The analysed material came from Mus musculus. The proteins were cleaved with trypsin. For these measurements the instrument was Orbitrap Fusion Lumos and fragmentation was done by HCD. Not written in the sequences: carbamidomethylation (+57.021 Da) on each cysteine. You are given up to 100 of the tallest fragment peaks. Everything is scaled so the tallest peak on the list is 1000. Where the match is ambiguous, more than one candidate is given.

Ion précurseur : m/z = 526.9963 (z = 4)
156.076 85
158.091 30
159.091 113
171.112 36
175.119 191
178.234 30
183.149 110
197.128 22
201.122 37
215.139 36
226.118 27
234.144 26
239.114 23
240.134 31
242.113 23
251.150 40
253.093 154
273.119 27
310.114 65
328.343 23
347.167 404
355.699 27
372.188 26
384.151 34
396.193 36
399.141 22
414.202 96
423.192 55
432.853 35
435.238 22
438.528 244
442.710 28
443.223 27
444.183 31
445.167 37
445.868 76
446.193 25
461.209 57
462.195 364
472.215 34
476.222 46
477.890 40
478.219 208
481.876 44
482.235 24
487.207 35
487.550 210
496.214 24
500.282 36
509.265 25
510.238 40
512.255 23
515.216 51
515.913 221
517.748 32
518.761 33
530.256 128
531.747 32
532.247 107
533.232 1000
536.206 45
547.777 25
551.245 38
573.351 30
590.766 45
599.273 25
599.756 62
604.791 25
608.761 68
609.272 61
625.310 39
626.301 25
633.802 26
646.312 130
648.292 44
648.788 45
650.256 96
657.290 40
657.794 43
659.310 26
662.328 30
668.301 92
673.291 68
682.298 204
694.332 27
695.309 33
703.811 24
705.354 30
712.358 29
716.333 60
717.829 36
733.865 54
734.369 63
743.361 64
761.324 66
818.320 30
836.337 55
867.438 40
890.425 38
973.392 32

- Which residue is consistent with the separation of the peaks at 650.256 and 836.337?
  Subtraction gives 186.081, which matches the residue mass of tryptophan (W) (186.079).

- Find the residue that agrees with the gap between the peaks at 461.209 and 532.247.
  That is a gap of 71.038, so it matches alanine (A) (residue mass 71.037).

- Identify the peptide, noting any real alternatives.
  HN(+0.98)GPENWHKDFPIANGDR
Probability: 95%

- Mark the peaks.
  347.17 y3, 487.55 b12(3+), 682.30 b11(2+), 175.12 y1, 253.09 b2, 159.09 W immonium, 532.25 y5, 650.26 b6, 673.29 b11-H2O(2+), 608.76 b10(2+), 310.11 b3, 599.76 b10-H2O(2+), 461.21 y4, 836.34 b7, 515.22 y5-NH3, 536.21 b5, 551.25 b9(2+), 487.21 b8(2+), 973.39 b8, 444.18 y4-NH3, 818.32 b7-H2O, 158.09 y1-NH3, 273.12 y2-NH3

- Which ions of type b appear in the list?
  b2, b3, b5, b6, b7, b8, b9, b10, b11 and b12.

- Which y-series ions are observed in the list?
  y1, y3, y4 and y5.

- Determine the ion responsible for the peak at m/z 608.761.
  Ion b10(2+) is the peak at m/z 608.761: the first 10 residues (HNGPENWHKD), charge 2+.